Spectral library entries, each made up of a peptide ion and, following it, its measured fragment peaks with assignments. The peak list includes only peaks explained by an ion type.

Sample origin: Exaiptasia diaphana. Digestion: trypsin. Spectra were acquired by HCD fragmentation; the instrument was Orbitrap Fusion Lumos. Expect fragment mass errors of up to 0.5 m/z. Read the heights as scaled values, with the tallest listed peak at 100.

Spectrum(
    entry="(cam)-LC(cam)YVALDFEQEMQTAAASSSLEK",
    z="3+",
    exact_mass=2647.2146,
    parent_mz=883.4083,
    peaks={120.2: (100, "imm(F)"), 129.1: (57, "y1-H2O"), 136.1: (63, "imm(Y)"), 143.1: (64, "a1"), 147.2: (38, "y1"), 303.2: (43, "a2"), 331.2: (67, "b2"), 476.4: (36, "y4"), 494.3: (76, "b3"), 563.4: (50, "y5"), 593.3: (82, "b4"), 594.3: (34, "b4 iso1"), 650.3: (62, "y6"), 664.4: (97, "b5"), 665.4: (43, "b5 iso1"), 721.4: (69, "y7"), 722.4: (37, "y7 iso1"), 777.5: (35, "b6"), 792.5: (79, "y8"), 793.5: (39, "y8 iso1"), 863.5: (89, "y9"), 864.5: (49, "y9 iso1"), 892.5: (84, "b7"), 964.5: (92, "y10"), 965.5: (50, "y10 iso1"), 1075.6: (35, "y11-NH3")}
)
Confidence in the match: 90%